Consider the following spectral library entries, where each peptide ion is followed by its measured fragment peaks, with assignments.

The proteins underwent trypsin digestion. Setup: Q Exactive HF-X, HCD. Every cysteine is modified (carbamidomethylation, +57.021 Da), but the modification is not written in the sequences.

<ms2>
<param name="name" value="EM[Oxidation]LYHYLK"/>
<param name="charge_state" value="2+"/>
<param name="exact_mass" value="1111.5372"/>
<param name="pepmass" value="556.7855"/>
<m_z>101.073 102.057 103.056 110.073 120.083 129.104 130.088 136.078 147.115 167.084 175.122 185.095 186.094 195.079 196.063 210.028 212.024 213.090 216.101 217.140 230.081 231.117 235.148 249.127 259.078 260.201 262.143 267.120 277.089 277.122 294.185 301.134 312.171 329.195 341.113 347.145 361.123 370.250 371.234 372.164 388.261 392.151 414.222 423.267 428.268 448.155 461.178 464.201 475.295 515.779 539.303 547.778 559.192 560.327 576.215 606.336 608.288 672.285 720.381 723.394 818.383 835.410 946.440 964.455</m_z>
<abundance>182 547 367 230 9999 1232 1016 680 1838 172 318 167 709 283 247 594 144 207 348 233 435 161 221 4853 476 881 602 223 241 1597 568 306 362 279 256 168 317 219 304 204 309 323 168 310 276 180 150 147 1282 715 423 374 206 405 214 606 133 214 776 306 294 2861 324 1034</abundance>
<ann>"" "a1" "" "Imm-H" "" "y1-18" "y1-17" "Imm-Y" "y1" "" "" "" "" "" "" "" "" "b2-64" "" "" "" "" "" "" "b2-18" "y2" "" "" "b2" "" "" "" "" "" "" "" "" "" "" "b3-18" "" "" "" "y3" "" "" "" "" "" "" "" "parent-18^2" "" "y4" "" "" "" "b5-18" "" "y5" "" "" "" ""</ann>
</ms2>
Reliability: 0.99

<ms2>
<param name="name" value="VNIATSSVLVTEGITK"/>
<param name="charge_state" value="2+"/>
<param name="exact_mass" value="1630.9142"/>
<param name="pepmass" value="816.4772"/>
<m_z>129.104 147.115 171.152 185.168 186.126 199.147 201.126 213.163 214.122 243.137 248.164 260.201 296.201 312.161 313.193 314.213 327.208 330.171 356.225 373.286 384.267 397.251 398.247 412.262 415.262 418.273 425.245 427.299 443.257 462.264 486.373 487.375 511.326 528.348 529.350 538.331 539.334 556.341 557.345 573.404 574.408 642.438 648.367 652.420 669.430 670.433 687.496 704.395 747.436 797.529 798.528 860.522 867.456 959.596 1046.626 1052.541 1071.516 1109.564 1133.657 1222.649 1234.705 1305.747 1321.717 1435.761</m_z>
<abundance>1273 1671 1667 1015 2342 1678 860 978 9999 1506 901 3610 870 2093 6832 1657 3582 2631 1169 4080 2045 1099 1689 2813 925 943 5933 1036 5387 790 880 1357 1136 2021 2979 2915 4975 4744 8713 1182 2317 1181 1794 1667 743 2361 984 788 1322 774 9266 2299 1157 1041 1311 1116 862 6265 2363 4609 2947 2512 842 959</abundance>
<ann>"y1-18" "y1" "" "" "a2" "" "" "" "b2" "" "y2" "" "int LVT-18" "int VTE-18" "" "int LVT" "b3" "int VTE" "" "" "" "" "b4" "" "" "y4" "" "" "int LVTE" "" "" "" "" "" "" "" "" "" "" "" "" "" "y6" "" "" "" "" "" "y7" "" "" "y8" "" "y9" "y10" "" "" "" "y11" "" "y12" "y13" "" ""</ann>
</ms2>
Reliability: 0.99

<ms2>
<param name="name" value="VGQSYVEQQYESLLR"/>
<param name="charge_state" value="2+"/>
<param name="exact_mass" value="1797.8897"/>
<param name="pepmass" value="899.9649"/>
<m_z>101.073 120.083 136.077 147.115 157.099 174.127 175.121 185.168 186.090 213.163 214.158 216.101 229.121 242.153 251.106 255.112 273.123 285.160 288.207 300.945 327.171 332.165 342.208 350.176 354.182 372.195 389.186 401.292 403.205 418.178 461.208 488.326 489.250 490.237 507.264 517.248 518.236 532.337 535.259 589.308 617.381 634.320 655.358 658.423 673.368 679.307 780.436 812.911 875.490 882.413 890.498 890.977 891.459 908.494 1019.523 1036.555 1147.582 1148.583 1165.601 1264.671 1357.609 1358.630 1427.734 1514.766</m_z>
<abundance>2929 1465 773 591 1046 837 2661 992 850 1308 666 717 550 609 1116 826 1069 3596 1393 1241 651 1699 1913 1758 1295 1623 598 838 686 838 729 2712 547 1099 1023 1406 545 657 1634 565 1776 666 692 652 725 583 3371 876 1111 561 1030 853 1148 3239 863 4663 701 923 9999 6752 1471 965 2981 3037</abundance>
<ann>"Imm-Q" "" "Imm-Y" "" "b2" "" "y1" "" "int GQ" "" "" "int QS" "int VE" "" "int SY" "int GQS-18" "int GQS" "b3" "y2" "" "" "int SYV-18" "" "int SYV" "b4-18" "b4" "" "y3" "" "" "" "y4" "" "" "a5" "b5-18" "b5-17" "" "b5" "" "" "" "" "" "" "" "y6" "y13-18^2" "" "" "" "" "parent-17^2" "y7" "y8-17" "y8" "y9-18" "y9-17" "y9" "y10" "" "" "y11" "y12"</ann>
</ms2>
Reliability: 0.99

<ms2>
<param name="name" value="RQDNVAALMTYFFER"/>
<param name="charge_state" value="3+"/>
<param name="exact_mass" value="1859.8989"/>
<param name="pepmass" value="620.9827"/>
<m_z>101.072 104.055 120.083 129.104 131.073 133.088 136.078 139.077 147.115 157.136 158.095 160.082 169.136 175.121 177.115 200.142 205.103 216.735 217.139 227.178 228.137 233.098 235.114 237.127 265.122 293.163 300.924 304.165 307.162 311.143 342.680 369.685 378.200 400.199 420.150 434.210 434.741 451.237 488.231 514.244 544.775 563.271 585.317 598.308 613.313 656.341 684.354 727.395 755.233 755.390 761.374 840.482 862.420 868.474 872.403 975.448 993.464 999.515 1013.550 1082.557 1088.529 1106.543 1159.566 1177.592</m_z>
<abundance>375 2418 1990 828 356 2492 2120 430 363 530 333 370 763 2253 997 640 570 556 567 323 333 620 320 1011 453 473 996 482 665 501 1474 314 1393 381 574 370 639 1952 479 2839 342 380 735 4187 3635 416 3098 1258 526 9999 4470 1350 6825 5244 376 1432 3974 597 370 594 473 1107 520 1182</abundance>
<ann>"Imm-Q" "Imm-M" "Imm-F" "" "" "" "Imm-Y" "" "" "" "y1-17" "" "" "y1" "" "" "int MT-28" "" "" "" "" "int MT" "" "int TY-28" "int TY" "" "" "y2" "b5^2" "int YF" "b6^2" "b7-17^2" "b7^2" "b3" "" "y3-17" "b8^2" "y3" "y7-18^2" "b4" "y8-18^2" "" "a5" "y4" "b5" "" "b6" "a7" "" "b7" "y5" "a8" "y6" "b8" "" "y7-18" "y7" "b9" "" "b10-18" "y8-18" "y8" "y9-18" "y9"</ann>
</ms2>
Reliability: 0.99